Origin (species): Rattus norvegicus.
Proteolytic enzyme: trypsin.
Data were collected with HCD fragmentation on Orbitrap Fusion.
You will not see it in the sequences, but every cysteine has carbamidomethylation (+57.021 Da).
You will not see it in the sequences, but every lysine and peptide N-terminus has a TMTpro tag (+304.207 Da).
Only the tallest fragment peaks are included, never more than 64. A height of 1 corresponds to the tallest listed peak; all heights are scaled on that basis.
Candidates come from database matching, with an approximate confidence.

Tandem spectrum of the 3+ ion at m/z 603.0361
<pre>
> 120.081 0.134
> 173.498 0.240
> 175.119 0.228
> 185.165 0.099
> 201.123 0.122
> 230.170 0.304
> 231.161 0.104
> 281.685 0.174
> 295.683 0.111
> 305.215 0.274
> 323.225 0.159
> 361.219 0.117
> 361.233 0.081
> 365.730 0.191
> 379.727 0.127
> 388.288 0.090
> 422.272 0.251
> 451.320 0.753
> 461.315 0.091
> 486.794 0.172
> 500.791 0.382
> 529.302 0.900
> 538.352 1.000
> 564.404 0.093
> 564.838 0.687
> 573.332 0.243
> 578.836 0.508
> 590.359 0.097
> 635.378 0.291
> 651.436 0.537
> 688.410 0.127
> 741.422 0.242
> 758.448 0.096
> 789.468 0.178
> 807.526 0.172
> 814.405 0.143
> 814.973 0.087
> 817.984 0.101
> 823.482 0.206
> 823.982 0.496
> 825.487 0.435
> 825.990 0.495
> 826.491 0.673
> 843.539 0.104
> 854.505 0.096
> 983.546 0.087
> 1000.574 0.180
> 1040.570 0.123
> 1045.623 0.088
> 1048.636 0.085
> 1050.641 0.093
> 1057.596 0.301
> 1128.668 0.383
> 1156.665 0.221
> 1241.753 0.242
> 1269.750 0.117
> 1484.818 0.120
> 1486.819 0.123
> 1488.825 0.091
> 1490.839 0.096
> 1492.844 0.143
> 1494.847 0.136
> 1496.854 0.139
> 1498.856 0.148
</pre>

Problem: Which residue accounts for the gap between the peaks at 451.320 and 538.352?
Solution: Delta = 87.032; match: serine (S) (residue mass 87.032).

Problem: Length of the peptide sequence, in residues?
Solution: Residues: 11.

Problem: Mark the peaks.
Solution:
y1 +K	451.320
y2 +S	538.352
y3 +L	651.436
y5 +GV	807.526
b1 +R	461.315
b1²⁺	231.161
b2 +E	590.359
b2²⁺	295.683
b4 +PA	758.448
b4²⁺	379.727
b6 +LE	1000.574
b6²⁺	500.791
b7 +G	1057.596
b7²⁺	529.302
b8 +V	1156.665
b8²⁺	578.836
b9 +L	1269.750
b9²⁺	635.378
b2-NH3	573.332
b4-NH3	741.422
b5-NH3	854.505
b6-NH3	983.546
b7-NH3	1040.570
a8	1128.668
a9	1241.753
LS internal	201.123
intact tag	305.215

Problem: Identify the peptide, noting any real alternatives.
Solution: REPALEGVLSK 0.99

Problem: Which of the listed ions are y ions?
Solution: y1, y2, y3 and y5.

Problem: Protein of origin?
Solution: Oxysterol-binding protein (Osbpl10, F1LWM8), residues 75 to 85.

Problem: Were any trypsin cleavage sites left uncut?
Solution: 1 skipped, after R1.